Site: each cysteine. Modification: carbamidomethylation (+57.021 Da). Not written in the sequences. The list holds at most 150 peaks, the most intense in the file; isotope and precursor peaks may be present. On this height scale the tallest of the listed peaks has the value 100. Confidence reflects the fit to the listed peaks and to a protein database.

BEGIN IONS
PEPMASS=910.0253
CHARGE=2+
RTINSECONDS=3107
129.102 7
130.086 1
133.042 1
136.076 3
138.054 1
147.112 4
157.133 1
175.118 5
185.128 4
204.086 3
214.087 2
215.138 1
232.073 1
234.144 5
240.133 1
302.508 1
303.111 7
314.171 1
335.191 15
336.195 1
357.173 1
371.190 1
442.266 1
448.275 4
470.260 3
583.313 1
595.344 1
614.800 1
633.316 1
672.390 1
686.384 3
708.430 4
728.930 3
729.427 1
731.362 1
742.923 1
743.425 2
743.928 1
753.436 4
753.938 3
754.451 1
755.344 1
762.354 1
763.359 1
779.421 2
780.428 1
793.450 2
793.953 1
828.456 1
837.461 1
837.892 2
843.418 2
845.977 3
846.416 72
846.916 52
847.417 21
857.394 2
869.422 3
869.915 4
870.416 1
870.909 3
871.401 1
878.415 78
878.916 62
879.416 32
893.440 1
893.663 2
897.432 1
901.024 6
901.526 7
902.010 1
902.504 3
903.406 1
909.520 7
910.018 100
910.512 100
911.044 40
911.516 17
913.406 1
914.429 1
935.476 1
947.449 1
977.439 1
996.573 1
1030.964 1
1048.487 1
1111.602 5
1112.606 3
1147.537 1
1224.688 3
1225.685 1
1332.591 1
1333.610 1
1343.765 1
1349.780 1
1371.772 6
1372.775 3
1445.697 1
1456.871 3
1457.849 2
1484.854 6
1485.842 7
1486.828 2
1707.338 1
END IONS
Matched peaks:
129.10: y1-H2O
130.09: y1-NH3
147.11: y1
157.13: a2
185.13: b2
234.14: y2
314.17: b3
335.19: y3
336.20: y3 iso1
357.17: AEGV internal
371.19: b4
442.27: a5
448.28: y4
470.26: b5
595.34: y5
686.38: b12^2
708.43: y6
742.92: b13^2
743.43: b13^2 iso1
743.93: b13^2 iso2
753.44: y13^2
753.94: y13^2 iso1
793.45: b14^2
793.95: b14^2 iso1
828.46: b15-NH3^2
901.02: parent-H2O^2
901.53: parent-H2O^2 iso1
910.02: parent^2
910.51: parent^2 iso1
935.48: y8-NH3
996.57: b9
1111.60: b10
1112.61: b10 iso1
1224.69: b11
1225.69: b11 iso1
1343.77: a12
1349.78: y11
1371.77: b12
1372.78: b12 iso1
1484.85: b13
Likeliest peptide: IAEGVIKREDLFITSK
Posterior probability: 90%
PTMs: none; Formula: C82H139N21O25; Calculated monoisotopic mass: 1818.0251 Da; Bond coverage: 11 of 15; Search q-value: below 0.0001; Protein match: NADP-dependent oxidoreductase domain-containing protein (A0A7M6UVA9); Measured neutral mass: 1818.036 Da

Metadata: The sample was obtained from Nasonia vitripennis. Digested with trypsin. Tandem mass spectra were obtained on Q Exactive HF.